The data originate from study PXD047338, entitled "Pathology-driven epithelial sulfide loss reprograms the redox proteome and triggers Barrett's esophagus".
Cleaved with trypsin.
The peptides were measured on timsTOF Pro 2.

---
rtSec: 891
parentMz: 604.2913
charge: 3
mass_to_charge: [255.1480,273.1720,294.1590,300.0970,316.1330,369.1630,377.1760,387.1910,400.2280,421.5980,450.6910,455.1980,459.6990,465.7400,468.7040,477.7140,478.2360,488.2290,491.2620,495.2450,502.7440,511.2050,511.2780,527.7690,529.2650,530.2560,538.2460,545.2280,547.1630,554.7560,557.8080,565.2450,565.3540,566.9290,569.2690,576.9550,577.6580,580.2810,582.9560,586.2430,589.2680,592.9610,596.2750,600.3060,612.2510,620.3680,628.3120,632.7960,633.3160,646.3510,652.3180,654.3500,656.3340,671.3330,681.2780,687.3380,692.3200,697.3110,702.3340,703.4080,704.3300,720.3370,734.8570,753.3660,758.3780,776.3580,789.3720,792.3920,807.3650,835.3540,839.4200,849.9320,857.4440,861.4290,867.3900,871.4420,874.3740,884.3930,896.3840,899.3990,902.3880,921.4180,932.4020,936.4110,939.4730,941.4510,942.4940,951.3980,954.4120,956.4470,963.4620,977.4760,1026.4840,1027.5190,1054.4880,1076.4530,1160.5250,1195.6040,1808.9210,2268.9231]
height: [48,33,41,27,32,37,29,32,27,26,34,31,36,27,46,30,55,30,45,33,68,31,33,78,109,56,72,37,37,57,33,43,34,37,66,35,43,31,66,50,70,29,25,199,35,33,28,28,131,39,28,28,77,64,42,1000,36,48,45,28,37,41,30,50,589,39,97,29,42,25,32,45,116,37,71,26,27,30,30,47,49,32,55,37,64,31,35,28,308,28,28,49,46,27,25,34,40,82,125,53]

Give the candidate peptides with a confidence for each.
NKTSTTSSM[Oxidation]VASAEQPR
Conf.: 0.99

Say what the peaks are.
- y2-NH3, 255.1480
- y3, 400.2280
- b9-H2O^2, 468.7040
- b9^2, 477.7140
- y9^2, 502.7440
- y4, 529.2650
- p-CH4SO^3, 582.9560
- y5, 600.3060
- b13-H2O^2, 632.7960
- b6, 633.3160
- y6, 687.3380
- b14-H2O^2, 697.3110
- b7-H2O, 702.3340
- y7, 758.3780
- b8-H2O, 789.3720
- y8, 857.4440
- b9-H2O, 936.4110
- b9, 954.4120
- y11-H2O, 1160.5250

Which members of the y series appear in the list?
y3, y4, y5, y6, y7, y8 and y9.

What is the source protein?
Protein phosphatase inhibitor 2 family member B (PPP1R2B, Q6NXS1), residues 17 to 33; the same sequence is also encoded elsewhere (other genes: 1).